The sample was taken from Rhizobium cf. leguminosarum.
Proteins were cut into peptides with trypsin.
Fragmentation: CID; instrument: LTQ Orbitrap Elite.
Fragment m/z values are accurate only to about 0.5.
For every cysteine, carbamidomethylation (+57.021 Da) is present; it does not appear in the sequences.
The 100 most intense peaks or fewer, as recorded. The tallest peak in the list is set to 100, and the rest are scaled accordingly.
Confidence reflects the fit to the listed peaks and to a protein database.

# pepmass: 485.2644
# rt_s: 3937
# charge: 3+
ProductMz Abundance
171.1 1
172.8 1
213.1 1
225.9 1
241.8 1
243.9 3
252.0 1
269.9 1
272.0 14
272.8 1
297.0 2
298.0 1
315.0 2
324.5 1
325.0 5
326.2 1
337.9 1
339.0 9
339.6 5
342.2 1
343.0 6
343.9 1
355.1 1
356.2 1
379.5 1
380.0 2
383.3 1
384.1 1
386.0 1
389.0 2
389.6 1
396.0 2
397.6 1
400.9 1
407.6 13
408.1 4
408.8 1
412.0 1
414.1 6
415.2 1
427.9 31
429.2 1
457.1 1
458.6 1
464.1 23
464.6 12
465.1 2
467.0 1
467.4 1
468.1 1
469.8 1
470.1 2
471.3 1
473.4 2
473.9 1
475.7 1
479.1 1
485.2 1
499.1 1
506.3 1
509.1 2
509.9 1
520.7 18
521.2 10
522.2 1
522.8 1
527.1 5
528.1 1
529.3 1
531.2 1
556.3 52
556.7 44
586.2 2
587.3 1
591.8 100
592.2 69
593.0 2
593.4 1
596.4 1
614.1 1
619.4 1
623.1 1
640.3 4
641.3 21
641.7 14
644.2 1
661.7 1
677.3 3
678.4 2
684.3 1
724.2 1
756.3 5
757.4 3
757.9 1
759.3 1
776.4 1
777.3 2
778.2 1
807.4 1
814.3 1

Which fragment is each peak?
677.3 y5, 339.0 y5++, 407.6 y6++, 464.1 y7++, 520.7 y8++, 556.3 y9++, 591.8 y10++, 641.3 y11++, 427.9 y11+++, 272.0 b3, 343.0 b4, 414.1 b5, 527.1 b6, 777.3 b8, 325.0 b4-H2O, 396.0 b5-H2O, 415.2 b5 13C, 528.1 b6 13C, 778.2 b8 13C

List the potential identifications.
1. GDVAALLHPELYR, probability 99%

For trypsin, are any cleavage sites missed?
It has none.

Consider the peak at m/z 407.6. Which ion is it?
The ion y6++ gives the peak at m/z 407.6; it corresponds to the last 6 residues (HPELYR), charge 2+.

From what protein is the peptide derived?
NAD(P)-binding protein (EHI47_31770, A0A444HM31, Rhizobium leguminosarum), residues 350 to 362 (not unique: other genes encoding it, 2).